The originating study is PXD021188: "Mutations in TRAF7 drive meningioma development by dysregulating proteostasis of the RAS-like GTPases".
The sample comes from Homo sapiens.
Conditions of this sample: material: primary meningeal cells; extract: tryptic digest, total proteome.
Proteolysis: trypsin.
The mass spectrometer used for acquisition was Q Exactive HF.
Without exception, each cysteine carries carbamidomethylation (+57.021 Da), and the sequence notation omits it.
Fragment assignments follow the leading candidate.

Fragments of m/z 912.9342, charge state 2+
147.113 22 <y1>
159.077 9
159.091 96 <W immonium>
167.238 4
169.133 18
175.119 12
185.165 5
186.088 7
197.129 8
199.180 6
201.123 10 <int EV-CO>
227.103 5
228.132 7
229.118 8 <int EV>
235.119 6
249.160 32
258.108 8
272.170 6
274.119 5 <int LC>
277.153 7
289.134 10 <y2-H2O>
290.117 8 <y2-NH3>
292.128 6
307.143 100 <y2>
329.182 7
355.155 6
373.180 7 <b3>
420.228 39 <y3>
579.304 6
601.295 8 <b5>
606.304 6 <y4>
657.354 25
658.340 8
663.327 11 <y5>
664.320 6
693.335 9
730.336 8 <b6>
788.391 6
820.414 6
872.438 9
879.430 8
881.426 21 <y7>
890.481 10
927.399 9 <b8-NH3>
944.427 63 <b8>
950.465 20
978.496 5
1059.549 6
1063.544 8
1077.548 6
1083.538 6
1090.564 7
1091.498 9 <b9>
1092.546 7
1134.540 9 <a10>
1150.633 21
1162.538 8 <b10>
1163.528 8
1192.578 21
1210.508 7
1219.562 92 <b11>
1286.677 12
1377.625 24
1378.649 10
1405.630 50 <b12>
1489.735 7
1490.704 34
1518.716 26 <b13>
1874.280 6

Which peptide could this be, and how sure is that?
{"RSEVEEVDFAGWLCK": 0.99}

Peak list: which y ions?
y1, y2, y3, y4, y5 and y7.

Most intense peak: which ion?
The peak at m/z 307.143 is assigned to y2, which represents the last 2 residues (CK), charge 1+.